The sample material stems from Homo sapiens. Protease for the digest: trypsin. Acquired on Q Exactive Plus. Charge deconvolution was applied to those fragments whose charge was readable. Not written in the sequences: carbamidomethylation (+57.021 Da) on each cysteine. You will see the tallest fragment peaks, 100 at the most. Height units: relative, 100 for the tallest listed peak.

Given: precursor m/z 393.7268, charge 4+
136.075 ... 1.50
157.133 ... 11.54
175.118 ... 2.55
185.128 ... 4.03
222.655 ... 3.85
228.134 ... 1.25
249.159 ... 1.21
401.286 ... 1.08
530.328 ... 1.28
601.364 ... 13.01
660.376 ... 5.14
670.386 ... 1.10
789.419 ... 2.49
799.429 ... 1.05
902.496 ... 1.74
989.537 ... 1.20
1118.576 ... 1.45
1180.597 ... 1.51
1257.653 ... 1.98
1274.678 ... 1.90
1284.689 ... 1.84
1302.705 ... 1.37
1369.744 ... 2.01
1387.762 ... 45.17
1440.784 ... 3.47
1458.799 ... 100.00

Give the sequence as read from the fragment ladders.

The precursor ion (m/z 393.7268, charge 4+) has a neutral mass of 1570.878 Da.

With water plus a proton (19.018) as the starting point, the y ladder from the C-terminus reads:
y1 175.118: +156.100 = R
y? 660.376: +485.258 = a stretch of undetermined residues
y? 789.419: +129.043 = E
y? 902.496: +113.077 = L/I
y? 989.537: +87.041 = S
y? 1118.576: +129.039 = E
y? 1274.678: +156.102 = R
y? 1387.762: +113.084 = L/I
y? 1458.799: +71.037 = A
Final y -> MH+: 113.09 = L/I

The b series is read from the N-terminus and starts from a proton (1.007):
b2 185.128: +184.121 = a gap consistent with A + L/I
b? 670.386: +485.258 = a stretch of undetermined residues

The steps fix LALRESLE[gap 485.258]R, where a mass stands for residues that they leave open. L = Leu or Ile.

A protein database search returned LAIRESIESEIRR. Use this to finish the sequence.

Gap 485.258 -> SEIR (485.260)
The peptide's calculated mass is 1570.879 Da.

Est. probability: 0.99
Explained peaks: 1458.80 [y(12)+], 1387.76 [y(11)+], 157.13 [a(2)+], 660.38 [y(5)+], 185.13 [b(2)+], 222.66 [y(3)++], 1440.78 [y(12)-H2O+], 175.12 [y(1)+], 789.42 [y(6)+], 1369.74 [y(11)-H2O+], 1257.65 [y(10)-NH3+], 1274.68 [y(10)+], 902.50 [y(7)+], 1118.58 [y(9)+], 989.54 [y(8)+], 670.39 [b(6)+]